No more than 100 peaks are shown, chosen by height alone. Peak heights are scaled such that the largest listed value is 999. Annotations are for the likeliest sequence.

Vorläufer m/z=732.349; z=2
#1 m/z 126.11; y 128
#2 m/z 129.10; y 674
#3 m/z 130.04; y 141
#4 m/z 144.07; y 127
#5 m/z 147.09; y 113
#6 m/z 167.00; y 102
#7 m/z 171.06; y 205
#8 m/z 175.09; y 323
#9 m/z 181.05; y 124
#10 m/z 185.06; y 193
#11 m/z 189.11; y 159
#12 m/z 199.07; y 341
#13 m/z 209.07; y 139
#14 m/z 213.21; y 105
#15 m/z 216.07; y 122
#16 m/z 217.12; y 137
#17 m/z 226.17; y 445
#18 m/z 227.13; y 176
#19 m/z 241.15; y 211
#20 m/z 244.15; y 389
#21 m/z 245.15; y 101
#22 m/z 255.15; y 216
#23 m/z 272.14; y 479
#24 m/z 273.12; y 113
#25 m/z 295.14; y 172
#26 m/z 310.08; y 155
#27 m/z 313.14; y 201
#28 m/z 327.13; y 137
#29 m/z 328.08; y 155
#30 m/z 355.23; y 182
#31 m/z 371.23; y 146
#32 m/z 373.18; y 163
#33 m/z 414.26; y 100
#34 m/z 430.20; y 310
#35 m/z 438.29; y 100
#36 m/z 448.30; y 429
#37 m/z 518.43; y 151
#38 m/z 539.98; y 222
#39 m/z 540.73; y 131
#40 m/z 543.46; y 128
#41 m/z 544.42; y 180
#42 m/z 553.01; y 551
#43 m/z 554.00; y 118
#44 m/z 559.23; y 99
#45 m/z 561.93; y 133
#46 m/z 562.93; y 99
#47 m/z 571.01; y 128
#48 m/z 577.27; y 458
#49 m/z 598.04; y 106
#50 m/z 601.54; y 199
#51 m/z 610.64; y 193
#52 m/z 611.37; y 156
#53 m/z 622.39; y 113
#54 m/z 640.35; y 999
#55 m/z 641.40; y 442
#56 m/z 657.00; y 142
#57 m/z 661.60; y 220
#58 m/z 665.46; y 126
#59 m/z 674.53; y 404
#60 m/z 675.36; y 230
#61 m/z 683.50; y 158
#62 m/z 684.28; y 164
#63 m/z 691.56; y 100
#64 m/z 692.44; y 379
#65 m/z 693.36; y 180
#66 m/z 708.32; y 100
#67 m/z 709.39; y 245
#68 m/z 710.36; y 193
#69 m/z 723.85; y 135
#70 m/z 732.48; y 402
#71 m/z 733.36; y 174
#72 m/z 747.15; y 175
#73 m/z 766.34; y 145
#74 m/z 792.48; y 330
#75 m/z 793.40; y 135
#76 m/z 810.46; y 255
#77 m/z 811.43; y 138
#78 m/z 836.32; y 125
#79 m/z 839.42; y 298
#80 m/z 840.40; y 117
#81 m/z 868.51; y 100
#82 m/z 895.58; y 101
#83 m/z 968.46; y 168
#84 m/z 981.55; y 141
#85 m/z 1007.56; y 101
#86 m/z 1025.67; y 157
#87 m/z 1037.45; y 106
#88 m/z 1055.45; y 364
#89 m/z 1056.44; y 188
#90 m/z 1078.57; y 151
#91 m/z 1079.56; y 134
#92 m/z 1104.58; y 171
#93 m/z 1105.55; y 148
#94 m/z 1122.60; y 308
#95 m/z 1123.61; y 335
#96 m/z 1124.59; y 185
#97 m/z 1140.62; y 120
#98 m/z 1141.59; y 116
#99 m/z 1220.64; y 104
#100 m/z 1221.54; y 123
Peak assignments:
175.09	y1+ +R
272.14	y2+ +P
373.18	y3+ +T
430.20	y4+ +G
640.35	y6+ +PL
1123.61	y10+
1220.64	y11+ +P
244.15	b2+ +KD
255.15	y2-NH3+
622.39	y6-H2O+
709.39	y7-H3PO4+
810.46	y8-H3PO4+
1122.60	y11-H3PO4+
226.17	b2-H2O+
216.07	a2+
313.14	a3+
355.23	y3-H2O+ or y7-H3PO4++
683.50	p-H3PO4++
641.40	y6+ M+1
811.43	y8-H3PO4+ M+1
1124.59	y10+ M+1
Peptide call: KDPSQTS[Phospho]PLGTPR, probability 95%
Mods: phosphorylation on S7; Elemental formula: C58H99N18O24P; Calculated monoisotopic mass: 1462.6817 Da; Explained intensity: 30%; Bond coverage: 7 of 12; Species: Mus musculus; Order taken from the database: K1-D2, S4-S7, P8-L9

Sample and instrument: The specimen is from Mus musculus. The instrument used was Orbitrap Fusion Lumos. Fragment m/z values are accurate only to about 0.5.